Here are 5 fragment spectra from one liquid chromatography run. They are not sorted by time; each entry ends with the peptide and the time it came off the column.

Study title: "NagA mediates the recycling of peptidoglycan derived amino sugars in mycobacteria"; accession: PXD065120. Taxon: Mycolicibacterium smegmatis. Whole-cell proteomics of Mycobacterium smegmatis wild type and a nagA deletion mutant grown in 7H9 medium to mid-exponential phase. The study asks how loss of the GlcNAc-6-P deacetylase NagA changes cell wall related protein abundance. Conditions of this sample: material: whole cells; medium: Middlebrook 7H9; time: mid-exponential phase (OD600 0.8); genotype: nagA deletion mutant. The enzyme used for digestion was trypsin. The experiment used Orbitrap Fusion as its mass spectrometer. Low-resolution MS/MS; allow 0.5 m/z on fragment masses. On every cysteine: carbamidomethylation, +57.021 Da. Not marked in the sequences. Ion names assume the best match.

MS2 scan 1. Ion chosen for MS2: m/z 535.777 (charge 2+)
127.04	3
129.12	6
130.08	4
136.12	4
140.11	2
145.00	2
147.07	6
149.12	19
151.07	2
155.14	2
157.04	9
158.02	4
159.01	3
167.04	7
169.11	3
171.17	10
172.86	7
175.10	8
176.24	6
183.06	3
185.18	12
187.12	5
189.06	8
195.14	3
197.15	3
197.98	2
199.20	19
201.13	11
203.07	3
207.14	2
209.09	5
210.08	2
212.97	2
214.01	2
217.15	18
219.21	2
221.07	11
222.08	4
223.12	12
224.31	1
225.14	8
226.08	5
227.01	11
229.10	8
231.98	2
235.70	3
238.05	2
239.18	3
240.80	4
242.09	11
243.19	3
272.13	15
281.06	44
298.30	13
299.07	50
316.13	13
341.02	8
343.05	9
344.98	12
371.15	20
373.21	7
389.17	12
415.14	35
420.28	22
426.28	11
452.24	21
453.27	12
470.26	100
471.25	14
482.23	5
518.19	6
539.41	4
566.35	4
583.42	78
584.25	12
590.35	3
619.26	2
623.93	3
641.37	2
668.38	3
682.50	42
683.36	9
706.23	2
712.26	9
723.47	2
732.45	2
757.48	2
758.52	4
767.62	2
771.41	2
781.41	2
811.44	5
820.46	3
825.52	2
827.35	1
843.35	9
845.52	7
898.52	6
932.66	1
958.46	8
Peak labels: 145.00 a2, 175.10 y1, 242.09 b3-H2O, 272.13 y2, 371.15 b4-H2O, 373.21 y3, 389.17 b4, 452.24 y4-H2O, 470.26 y4, 471.25 y4 13C, 566.35 y5-NH3, 583.42 y5, 584.25 y5 13C, 682.50 y6, 683.36 y6 13C, 771.41 a8, 781.41 b8-H2O, 811.44 y7, 898.52 y8
Proposed peptide: GDSEVLPTPR, probability 99%
Elution time: 34.2 minutes

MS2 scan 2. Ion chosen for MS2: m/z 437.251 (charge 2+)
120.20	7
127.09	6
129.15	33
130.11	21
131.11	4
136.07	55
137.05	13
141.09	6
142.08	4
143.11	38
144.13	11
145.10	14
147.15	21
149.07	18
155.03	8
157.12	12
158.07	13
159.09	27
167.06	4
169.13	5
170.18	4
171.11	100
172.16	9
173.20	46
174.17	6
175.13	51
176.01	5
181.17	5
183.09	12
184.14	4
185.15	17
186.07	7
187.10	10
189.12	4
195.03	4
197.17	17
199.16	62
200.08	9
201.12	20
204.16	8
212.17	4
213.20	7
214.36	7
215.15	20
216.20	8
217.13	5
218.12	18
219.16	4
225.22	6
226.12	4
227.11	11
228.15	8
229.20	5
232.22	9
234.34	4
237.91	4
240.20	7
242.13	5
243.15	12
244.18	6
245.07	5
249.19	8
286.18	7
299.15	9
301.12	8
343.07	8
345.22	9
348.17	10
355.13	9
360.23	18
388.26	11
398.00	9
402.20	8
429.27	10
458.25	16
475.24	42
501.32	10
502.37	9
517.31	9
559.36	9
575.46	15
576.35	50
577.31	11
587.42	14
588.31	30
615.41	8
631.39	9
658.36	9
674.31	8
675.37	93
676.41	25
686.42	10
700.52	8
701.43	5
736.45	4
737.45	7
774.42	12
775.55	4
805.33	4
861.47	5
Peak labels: 157.12 y1-H2O, 158.07 y1-NH3, 159.09 imm W, 171.11 a2, 175.13 y1, 181.17 b2-H2O, 199.16 b2, 458.25 y4-NH3, 475.24 y4, 576.35 y5, 577.31 y5 13C, 658.36 y6-NH3, 675.37 y6, 676.41 y6 13C, 774.42 y7, 775.55 y7 13C
Proposed peptide: VVVTGGWR, probability 99%
Elution time: 35.9 minutes

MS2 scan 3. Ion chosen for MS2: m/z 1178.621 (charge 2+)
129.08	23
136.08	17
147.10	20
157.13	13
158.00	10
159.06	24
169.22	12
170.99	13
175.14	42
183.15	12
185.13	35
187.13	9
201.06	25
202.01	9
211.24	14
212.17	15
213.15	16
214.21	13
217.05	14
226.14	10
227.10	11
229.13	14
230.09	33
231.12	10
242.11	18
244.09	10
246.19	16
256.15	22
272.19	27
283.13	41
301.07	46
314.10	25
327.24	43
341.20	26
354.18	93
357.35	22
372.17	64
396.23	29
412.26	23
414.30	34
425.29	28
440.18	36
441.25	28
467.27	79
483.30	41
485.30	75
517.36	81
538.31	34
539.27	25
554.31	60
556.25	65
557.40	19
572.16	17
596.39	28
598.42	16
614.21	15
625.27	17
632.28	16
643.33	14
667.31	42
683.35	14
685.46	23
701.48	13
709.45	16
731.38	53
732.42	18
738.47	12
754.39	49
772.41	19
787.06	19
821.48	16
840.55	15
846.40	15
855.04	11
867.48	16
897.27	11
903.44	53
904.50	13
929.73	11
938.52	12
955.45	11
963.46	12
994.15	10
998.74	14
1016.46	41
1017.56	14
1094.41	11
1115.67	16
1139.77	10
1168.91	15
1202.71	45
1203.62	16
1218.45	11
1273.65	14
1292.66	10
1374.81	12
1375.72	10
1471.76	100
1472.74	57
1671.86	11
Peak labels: 157.13 y1-H2O, 159.06 b2, 175.14 y1, 212.17 b3-H2O, 229.13 y2-NH3, 230.09 b3, 246.19 y2, 283.13 b4-H2O, 301.07 b4, 354.18 b5-H2O, 372.17 b5, 467.27 b6-H2O, 485.30 b6, 517.36 y5, 538.31 b7-H2O, 556.25 b7, 557.40 b7 13C, 632.28 y6, 667.31 b8-H2O, 685.46 b8, 731.38 y7, 732.42 y7 13C, 754.39 b9-H2O, 772.41 b9, 846.40 y8, 867.48 b10-H2O, 903.44 y9, 904.50 y9 13C, 1016.46 y10, 1017.56 y10 13C, 1115.67 y11, 1202.71 y12, 1203.62 y12 13C, 1273.65 y13, 1374.81 y14, 1375.72 y14 13C, 1471.76 y15, 1472.74 y15 13C, 1671.86 y17
Proposed peptide: SAAAALAESLPTASVLGDVDALSAR, probability 99%
Elution time: 104.5 minutes

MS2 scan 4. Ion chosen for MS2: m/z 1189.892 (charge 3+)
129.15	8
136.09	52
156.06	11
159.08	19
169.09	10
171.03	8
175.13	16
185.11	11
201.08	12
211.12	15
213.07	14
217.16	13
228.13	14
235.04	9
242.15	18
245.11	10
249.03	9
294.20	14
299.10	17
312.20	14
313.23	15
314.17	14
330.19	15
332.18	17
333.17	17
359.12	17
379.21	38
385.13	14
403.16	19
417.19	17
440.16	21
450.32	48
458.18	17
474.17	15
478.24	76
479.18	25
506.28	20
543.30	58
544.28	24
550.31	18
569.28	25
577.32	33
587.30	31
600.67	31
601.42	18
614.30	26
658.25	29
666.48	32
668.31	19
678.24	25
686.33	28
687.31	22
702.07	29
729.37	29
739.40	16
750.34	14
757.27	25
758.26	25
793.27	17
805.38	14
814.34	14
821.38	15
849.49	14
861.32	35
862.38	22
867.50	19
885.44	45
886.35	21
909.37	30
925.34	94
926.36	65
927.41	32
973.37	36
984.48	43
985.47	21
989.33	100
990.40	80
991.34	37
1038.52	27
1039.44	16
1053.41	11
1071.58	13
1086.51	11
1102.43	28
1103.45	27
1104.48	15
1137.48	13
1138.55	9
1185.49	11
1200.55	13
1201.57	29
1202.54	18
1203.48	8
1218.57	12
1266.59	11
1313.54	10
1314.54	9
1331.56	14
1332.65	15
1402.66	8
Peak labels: 129.15 a2, 136.09 imm Y, 156.06 y1, 213.07 y2, 379.21 b8++, 417.19 y4, 458.18 b5, 569.28 b6-H2O, 587.30 b6, 601.42 y12++, 666.48 b14++, 668.31 b7-H2O, 678.24 y7, 686.33 b7, 729.37 a8, 739.40 b8-H2O, 793.27 y8, 814.34 b9, 867.50 b18++ or b10-H2O, 885.44 b10, 886.35 b10 13C, 984.48 b11, 985.47 b11 13C, 989.33 y10, 990.40 y10 13C, 1071.58 b12, 1102.43 y11, 1200.55 b13-H2O, 1201.57 y12, 1202.54 y12 13C, 1218.57 b13, 1402.66 b15
Proposed peptide: VGTAEEVAGAVSFLASEDASYIAGAVIPVDGGM(+15.99)GM(+15.99)GH, probability 98%
Elution time: 111.9 minutes

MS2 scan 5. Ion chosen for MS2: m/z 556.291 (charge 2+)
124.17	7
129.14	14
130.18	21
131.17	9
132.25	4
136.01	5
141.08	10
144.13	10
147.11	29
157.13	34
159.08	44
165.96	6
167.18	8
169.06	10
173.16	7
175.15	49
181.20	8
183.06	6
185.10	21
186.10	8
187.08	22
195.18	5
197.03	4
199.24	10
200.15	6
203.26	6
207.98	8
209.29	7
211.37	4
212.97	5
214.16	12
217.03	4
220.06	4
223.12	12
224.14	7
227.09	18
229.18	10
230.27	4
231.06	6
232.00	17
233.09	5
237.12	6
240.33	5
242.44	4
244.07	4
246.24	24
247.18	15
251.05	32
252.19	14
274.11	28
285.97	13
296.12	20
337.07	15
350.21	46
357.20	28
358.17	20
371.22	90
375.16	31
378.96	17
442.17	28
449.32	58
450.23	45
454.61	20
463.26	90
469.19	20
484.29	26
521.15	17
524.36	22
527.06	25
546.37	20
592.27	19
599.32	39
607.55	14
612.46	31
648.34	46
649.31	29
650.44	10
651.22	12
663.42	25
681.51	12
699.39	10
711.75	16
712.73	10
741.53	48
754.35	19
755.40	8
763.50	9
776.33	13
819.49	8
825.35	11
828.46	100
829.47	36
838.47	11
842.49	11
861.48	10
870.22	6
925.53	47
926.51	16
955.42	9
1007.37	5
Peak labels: 157.13 y1-H2O, 159.08 a2, 169.06 b2-H2O, 175.15 y1, 187.08 b2, 274.11 y2, 371.22 y3 or b4, 463.26 y8++, 484.29 y4, 612.46 y5, 741.53 y6, 828.46 y7, 829.47 y7 13C, 838.47 b8, 925.53 y8, 926.51 y8 13C
Proposed peptide: DAPSEQIPVR, probability 99%
Elution time: 34.6 minutes